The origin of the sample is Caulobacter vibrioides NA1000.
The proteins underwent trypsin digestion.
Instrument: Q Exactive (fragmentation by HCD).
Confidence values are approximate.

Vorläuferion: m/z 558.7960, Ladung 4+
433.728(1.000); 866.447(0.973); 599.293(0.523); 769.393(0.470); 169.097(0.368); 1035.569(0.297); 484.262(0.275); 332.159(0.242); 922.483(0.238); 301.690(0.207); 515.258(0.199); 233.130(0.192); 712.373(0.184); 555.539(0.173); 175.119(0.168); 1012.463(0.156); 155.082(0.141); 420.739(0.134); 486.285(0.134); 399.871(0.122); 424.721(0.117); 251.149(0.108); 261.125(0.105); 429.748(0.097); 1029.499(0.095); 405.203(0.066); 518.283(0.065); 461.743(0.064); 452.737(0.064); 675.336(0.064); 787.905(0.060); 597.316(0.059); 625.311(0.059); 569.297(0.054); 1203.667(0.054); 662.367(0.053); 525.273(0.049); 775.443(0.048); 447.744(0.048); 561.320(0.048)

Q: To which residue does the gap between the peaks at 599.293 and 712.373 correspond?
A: Subtraction gives 113.080, which matches the residue mass of leucine or isoleucine (L/I) (113.084).

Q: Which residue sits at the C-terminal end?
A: Arginine, R.

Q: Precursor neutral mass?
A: 2231.155 Da, the result of (m/z minus 1.00728) times 4.

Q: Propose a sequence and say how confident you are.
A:
- M[+15.9949]LNIHPSLLPAYPGLDTHAR (0.99)

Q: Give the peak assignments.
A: 175.12 y1+ | 484.26 y4+ | 599.29 y5+ | 712.37 y6+ | 769.39 y7+ | 866.45 y8+ | 433.73 y8++ | 1029.50 y9+ | 515.26 y9++ | 399.87 y11+++ | 261.13 b2+ | 625.31 b5+ | 405.20 b7++ | 922.48 b8+ | 461.74 b8++ | 1035.57 b9+ | 518.28 b9++ | 1203.67 b11+ | 424.72 y8-H2O++ | 452.74 b8-H2O++ | 233.13 a2+ | 597.32 a5+ | 155.08 internal PG | 169.10 internal PA | 251.15 internal IH | 332.16 internal PAY

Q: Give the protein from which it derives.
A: Phosphoribosylglycinamide formyltransferase (purN, A0A0H3C8S7), residues 109 to 128.

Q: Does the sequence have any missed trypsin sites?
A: Missed cleavages: none.